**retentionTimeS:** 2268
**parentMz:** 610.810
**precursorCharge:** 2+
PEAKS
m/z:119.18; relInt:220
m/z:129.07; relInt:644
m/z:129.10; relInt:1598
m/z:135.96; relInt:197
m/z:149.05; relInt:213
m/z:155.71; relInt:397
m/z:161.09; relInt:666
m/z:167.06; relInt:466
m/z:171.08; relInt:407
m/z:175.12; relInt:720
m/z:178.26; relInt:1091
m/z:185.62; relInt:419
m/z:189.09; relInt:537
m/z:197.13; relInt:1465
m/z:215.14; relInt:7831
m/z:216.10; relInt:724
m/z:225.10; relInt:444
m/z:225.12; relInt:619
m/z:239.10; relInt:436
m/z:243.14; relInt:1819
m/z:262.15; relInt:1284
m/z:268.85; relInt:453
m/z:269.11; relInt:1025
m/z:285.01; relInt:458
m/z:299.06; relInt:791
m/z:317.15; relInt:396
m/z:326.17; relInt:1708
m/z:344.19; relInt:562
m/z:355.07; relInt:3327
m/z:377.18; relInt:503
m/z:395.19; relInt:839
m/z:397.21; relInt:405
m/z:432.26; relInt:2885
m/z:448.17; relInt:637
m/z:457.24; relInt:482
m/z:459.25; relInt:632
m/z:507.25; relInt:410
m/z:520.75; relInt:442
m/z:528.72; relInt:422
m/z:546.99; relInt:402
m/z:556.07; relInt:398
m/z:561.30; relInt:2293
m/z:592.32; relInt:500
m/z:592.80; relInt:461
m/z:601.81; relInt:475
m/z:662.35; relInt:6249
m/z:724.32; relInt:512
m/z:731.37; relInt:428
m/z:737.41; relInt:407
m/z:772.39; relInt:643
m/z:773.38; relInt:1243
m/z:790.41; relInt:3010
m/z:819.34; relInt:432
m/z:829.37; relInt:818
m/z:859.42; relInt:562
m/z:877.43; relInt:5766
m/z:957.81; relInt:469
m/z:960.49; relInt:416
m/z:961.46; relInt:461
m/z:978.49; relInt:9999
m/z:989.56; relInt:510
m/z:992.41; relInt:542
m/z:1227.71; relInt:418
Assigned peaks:
175.12 → y(1)
262.15 → y(2)
432.26 → y(4)
561.30 → y(5)
662.35 → y(6)
790.41 → y(7)
877.43 → y(8)
978.49 → y(9)
243.14 → b(2)
344.19 → b(3)
772.39 → y(7)-H2O
773.38 → y(7)-NH3
859.42 → y(8)-H2O
960.49 → y(9)-H2O
961.46 → y(9)-NH3
225.12 → b(2)-H2O
326.17 → b(3)-H2O
829.37 → b(8)-NH3
215.14 → a(2)
601.81 → precursor-H2O^2
161.09 → TS-CO internal
171.08 → TS-H2O internal
189.09 → TS internal
216.10 → SQ internal
317.15 → TSQ internal
Shortlist: {"EITSQTEGLSR": "99%"}
Modified residues: none
Molecular formula: C49H85N15O21
Theoretical neutral mass: 1219.6044 Da
Cleavages seen: 8 of 10
Species: Homo sapiens
Order taken from the database: E1-I2, G8-L9

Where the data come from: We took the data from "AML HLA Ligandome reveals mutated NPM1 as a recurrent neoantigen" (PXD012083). Taxon: Homo sapiens. The study profiles HLA class I and class II (HLA-DR) ligandomes of primary acute myeloid leukemia tumor samples and two AML cell lines to look for endogenous neoantigens from recurrent shared mutations such as NPM1. Thirteen patient PBMC samples were each measured three times with complementary acquisition methods on an Orbitrap Elite, and the cell lines were measured on a Fusion Lumos. Experimental condition: clinical group: acute myeloid leukemia; extract: HLA-bound peptides (immunoprecipitation). Digestion protocol: none (no protease). The spectra were recorded with HCD fragmentation.